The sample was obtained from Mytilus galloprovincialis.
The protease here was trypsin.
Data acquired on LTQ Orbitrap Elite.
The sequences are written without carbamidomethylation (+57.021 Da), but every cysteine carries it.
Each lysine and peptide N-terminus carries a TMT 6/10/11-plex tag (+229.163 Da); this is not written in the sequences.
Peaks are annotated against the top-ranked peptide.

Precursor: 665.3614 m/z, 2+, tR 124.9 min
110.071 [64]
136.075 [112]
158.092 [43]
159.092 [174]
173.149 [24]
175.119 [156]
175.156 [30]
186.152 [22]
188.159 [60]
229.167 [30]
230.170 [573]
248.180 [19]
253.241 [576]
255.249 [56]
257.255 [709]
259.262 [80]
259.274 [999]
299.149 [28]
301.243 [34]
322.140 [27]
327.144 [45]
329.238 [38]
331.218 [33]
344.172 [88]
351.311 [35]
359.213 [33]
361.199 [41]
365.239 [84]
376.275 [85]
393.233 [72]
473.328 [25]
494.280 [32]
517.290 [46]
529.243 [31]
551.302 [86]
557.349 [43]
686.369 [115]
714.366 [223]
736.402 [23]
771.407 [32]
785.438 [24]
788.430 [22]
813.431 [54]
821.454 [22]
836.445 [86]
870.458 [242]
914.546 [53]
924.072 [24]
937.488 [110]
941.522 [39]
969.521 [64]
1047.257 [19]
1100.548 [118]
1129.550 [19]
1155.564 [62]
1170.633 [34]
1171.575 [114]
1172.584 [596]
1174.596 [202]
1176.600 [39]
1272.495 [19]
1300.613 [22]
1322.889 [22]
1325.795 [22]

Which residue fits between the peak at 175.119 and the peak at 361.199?
The match is tryptophan (W): gap 186.080, residue mass 186.079.

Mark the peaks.
y1 +R 175.119 | y2 +W 361.199 | y4 +GV 517.290 | y7 +GYV 836.445 | y8 +T 937.488 | b1 +Y 393.233 | b2 +T 494.280 | b3 +G 551.302 | b4 +Y 714.366 | b5 +V 813.431 | b6 +G 870.458 | b7 +V 969.521 | y1-17 158.092 | y2-17 344.172 | a1 365.239 | a4 686.369 | a5 785.438 | a7 941.522 | int. TGY 322.140 | imm Y 136.075 | imm W 159.092 | whole tag 230.170

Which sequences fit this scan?
1) YTGYVGVWR, 99%